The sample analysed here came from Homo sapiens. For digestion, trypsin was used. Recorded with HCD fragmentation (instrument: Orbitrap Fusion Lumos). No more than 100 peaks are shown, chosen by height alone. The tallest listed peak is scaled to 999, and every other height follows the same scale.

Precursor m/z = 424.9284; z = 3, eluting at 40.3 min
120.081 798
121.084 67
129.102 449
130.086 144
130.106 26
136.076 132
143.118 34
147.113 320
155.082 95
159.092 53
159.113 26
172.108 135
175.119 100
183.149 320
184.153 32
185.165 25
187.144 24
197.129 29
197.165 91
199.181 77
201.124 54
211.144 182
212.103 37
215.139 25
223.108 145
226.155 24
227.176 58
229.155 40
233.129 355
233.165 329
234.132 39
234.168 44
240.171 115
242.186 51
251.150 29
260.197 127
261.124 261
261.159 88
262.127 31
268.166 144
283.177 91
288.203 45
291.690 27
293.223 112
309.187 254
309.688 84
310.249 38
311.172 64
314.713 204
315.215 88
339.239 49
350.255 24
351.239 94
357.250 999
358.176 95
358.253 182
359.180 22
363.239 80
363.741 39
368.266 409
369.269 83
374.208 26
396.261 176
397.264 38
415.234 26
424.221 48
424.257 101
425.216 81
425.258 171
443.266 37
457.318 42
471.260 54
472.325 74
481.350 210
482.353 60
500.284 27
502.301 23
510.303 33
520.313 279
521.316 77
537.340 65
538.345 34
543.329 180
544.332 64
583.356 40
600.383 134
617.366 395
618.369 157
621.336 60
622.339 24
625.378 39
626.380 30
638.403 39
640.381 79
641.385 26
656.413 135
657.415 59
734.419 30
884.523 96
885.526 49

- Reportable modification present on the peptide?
  Modifications to report: none.

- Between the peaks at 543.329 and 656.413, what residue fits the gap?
  With a residue mass of 113.084, leucine or isoleucine (L/I) matches the gap of 113.084.

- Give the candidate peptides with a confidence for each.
  FLKPGIPYPIK - 0.99

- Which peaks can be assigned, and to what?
  147.113 y1, 260.197 y2, 357.250 y3, 520.313 y4, 617.366 y5, 309.187 y5^2, 884.523 y8, 261.159 b2, 543.329 b5, 656.413 b6, 129.102 y1-18, 130.086 y1-17, 242.186 y2-18, 339.239 y3-18, 502.301 y4-18, 638.403 b6-18, 233.165 a2, 155.082 int. PG, 183.149 int. IP-28, 211.144 int. IP, 226.155 int. KP, 233.129 int. PY-28, 261.124 int. PY, 268.166 int. PGI, 283.177 int. KPG, 358.176 int. PYP, 374.208 int. IPY, 396.261 int. LKPG, 471.260 int. IPYP, 120.081 Imm-F, 136.076 Imm-Y, 121.084 Imm-F 13C, 130.106 y1-18 13C, 184.153 int. IP-28 13C, 234.132 int. PY-28 13C, 234.168 a2 13C, 262.127 int. PY 13C, 309.688 y5^2 13C, 358.253 y3 13C, 359.180 int. PYP 13C, 397.264 int. LKPG 13C, 521.316 y4 13C, 544.332 b5 13C, 618.369 y5 13C, 657.415 b6 13C, 885.526 y8 13C

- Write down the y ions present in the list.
  y1, y2, y3, y4, y5 and y8.